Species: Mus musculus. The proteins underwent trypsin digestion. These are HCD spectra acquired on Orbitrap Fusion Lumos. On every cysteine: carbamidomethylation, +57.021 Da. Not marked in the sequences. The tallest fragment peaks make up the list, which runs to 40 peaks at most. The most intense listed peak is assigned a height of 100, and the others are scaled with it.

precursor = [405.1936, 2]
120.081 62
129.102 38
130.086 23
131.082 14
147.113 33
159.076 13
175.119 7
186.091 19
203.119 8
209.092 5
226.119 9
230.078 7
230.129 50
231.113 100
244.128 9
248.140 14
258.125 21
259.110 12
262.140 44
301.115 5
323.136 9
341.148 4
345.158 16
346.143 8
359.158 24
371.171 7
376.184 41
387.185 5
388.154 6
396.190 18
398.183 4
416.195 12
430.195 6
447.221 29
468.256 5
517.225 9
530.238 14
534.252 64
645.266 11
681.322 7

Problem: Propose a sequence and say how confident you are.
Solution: QFSANDK
Match confidence: 99%

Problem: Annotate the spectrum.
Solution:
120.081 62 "immonium F"
129.102 38 "y1-H2O"
130.086 23 "y1-NH3"
131.082 14 "int. SA-CO"
147.113 33 "y1"
159.076 13 "int. SA"
175.119 7 "?"
186.091 19 "?"
203.119 8 "?"
209.092 5 "?"
226.119 9 "?"
230.078 7 "int. ND"
230.129 50 "?"
231.113 100 "?"
244.128 9 "y2-H2O"
248.140 14 "a2"
258.125 21 "b2-H2O"
259.110 12 "b2-NH3"
262.140 44 "y2"
301.115 5 "int. AND"
323.136 9 "?"
341.148 4 "?"
345.158 16 "b3-H2O"
346.143 8 "b3-NH3"
359.158 24 "y3-NH3"
371.171 7 "?"
376.184 41 "y3"
387.185 5 "?"
388.154 6 "?"
396.190 18 "parent-H2O++"
398.183 4 "?"
416.195 12 "b4-H2O"
430.195 6 "y4-NH3"
447.221 29 "y4"
468.256 5 "?"
517.225 9 "y5-NH3"
530.238 14 "b5-H2O"
534.252 64 "y5"
645.266 11 "b6-H2O"
681.322 7 "y6"

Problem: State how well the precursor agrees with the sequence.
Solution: With a calculated m/z of 405.1930, the error comes to +1.4 ppm.

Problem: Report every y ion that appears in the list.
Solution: y1, y2, y3, y4, y5 and y6.

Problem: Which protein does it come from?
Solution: Phosphoglucomutase-1 (Pgm1, Q9D0F9), residues 458 to 464.

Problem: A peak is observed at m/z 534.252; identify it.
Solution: That's y5 at m/z 534.252, in other words the last 5 residues (SANDK), charge 1+.